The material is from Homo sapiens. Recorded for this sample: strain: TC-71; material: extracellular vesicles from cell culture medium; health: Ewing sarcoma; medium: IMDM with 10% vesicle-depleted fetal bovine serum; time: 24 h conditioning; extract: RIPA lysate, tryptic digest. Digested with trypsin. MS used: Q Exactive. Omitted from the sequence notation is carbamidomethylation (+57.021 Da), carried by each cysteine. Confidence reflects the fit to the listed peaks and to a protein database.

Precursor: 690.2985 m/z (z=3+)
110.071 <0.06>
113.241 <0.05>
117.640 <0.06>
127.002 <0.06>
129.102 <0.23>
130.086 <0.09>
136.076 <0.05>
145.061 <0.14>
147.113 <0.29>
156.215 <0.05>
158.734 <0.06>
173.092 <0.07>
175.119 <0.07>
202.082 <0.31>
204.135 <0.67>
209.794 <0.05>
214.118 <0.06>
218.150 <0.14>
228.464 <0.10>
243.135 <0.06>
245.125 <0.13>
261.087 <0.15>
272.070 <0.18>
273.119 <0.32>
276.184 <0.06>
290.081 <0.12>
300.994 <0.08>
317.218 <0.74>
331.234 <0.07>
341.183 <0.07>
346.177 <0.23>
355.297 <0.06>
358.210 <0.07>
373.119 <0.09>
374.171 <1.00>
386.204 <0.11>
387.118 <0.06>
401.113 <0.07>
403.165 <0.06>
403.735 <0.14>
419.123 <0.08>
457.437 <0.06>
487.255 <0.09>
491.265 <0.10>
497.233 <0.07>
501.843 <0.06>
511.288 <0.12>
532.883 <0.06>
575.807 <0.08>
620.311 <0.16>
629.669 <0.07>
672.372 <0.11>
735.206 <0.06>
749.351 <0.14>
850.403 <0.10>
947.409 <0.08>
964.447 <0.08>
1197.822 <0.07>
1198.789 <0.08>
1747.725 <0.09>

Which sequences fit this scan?
SGGAIECETAENTEECIAK (prob. 99%)

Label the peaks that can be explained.
147.11 -> y1, 218.15 -> y2, 331.23 -> y3, 491.27 -> y4, 620.31 -> y5, 749.35 -> y6, 850.40 -> y7, 964.45 -> y8, 145.06 -> b2, 202.08 -> b3, 273.12 -> b4, 386.20 -> b5, 129.10 -> y1-H2O, 130.09 -> y1-NH3, 947.41 -> y8-NH3, 497.23 -> b6-H2O, 245.13 -> a4, 358.21 -> a5, 401.11 -> ECE-H2O internal, 403.17 -> IEC internal, 419.12 -> ECE internal